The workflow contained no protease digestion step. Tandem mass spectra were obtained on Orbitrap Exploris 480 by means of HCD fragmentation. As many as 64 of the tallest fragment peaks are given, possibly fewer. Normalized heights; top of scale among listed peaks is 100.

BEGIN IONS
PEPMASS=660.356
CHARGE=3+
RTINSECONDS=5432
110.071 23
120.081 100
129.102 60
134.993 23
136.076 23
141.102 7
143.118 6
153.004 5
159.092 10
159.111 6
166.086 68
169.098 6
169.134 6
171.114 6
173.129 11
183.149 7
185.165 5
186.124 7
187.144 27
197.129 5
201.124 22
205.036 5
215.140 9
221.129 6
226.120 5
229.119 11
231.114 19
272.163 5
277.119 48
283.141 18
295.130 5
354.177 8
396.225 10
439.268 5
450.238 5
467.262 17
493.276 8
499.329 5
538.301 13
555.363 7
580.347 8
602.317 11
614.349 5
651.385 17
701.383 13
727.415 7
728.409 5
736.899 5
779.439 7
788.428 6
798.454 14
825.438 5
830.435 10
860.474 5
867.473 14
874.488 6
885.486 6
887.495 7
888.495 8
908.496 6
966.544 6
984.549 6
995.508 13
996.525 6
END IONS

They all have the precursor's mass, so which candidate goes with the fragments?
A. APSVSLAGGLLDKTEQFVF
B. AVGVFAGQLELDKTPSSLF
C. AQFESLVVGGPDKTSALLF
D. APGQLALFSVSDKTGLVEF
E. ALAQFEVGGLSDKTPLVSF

(D)
A count of matched b and y ions gives 3 for A, 3 for B, 1 for C, 13 for D and 1 for E.

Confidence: secure
Annotation:
mz,ion
166.09,y1+
295.13,y2+
995.51,y9+
169.10,b2+
226.12,b3+
354.18,b4+
467.26,b5+
538.30,b6+
651.39,b7+
798.45,b8+
885.49,b9+
984.55,b10+
736.90,b15++
277.12,y2-H2O+
450.24,b5-NH3+
867.47,b9-H2O+
966.54,b10-H2O+
141.10,a2+
439.27,a5+
143.12,internal GL-CO
171.11,internal GL
201.12,internal VE-CO
229.12,internal VE
272.16,internal TGL
283.14,internal PGQ
396.23,internal PGQL
580.35,internal PGQLAL
120.08,F immonium